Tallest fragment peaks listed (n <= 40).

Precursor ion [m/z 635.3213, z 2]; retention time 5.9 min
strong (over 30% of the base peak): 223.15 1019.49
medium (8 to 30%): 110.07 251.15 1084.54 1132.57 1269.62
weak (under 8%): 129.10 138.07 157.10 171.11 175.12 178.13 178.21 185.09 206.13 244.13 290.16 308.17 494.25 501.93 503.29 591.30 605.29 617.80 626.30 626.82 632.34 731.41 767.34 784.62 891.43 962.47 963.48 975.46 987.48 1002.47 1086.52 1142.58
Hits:
1) HIGAC(+57.02)VENTLR (very strong)
Mods: carbamidomethylation on C5 | Formula: C52H88N18O17S | Mass error: -1.2 ppm | Explained intensity: 74% | Bonds covered: 8 of 10 | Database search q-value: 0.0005 | Precursor neutral mass: 1268.628 Da
Identified fragments:
- Imm-H, 110.07
- internal IG, 171.11
- y1, 175.12
- a2, 223.15
- b2, 251.15
- b3-H2O, 290.16
- b3, 308.17
- y4, 503.29
- p-NH3^2, 626.82
- y5, 632.34
- y6, 731.41
- b7, 767.34
- y7, 891.43
- y8, 962.47
- y9-NH3, 1002.47
- y9, 1019.49
- y10, 1132.57

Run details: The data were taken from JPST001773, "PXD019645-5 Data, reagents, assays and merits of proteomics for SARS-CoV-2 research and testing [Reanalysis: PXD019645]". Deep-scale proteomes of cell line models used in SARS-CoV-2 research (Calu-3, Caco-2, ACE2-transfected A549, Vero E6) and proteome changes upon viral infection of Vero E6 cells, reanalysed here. Protein digestion was performed with trypsin. Source instrument: Orbitrap Fusion Lumos.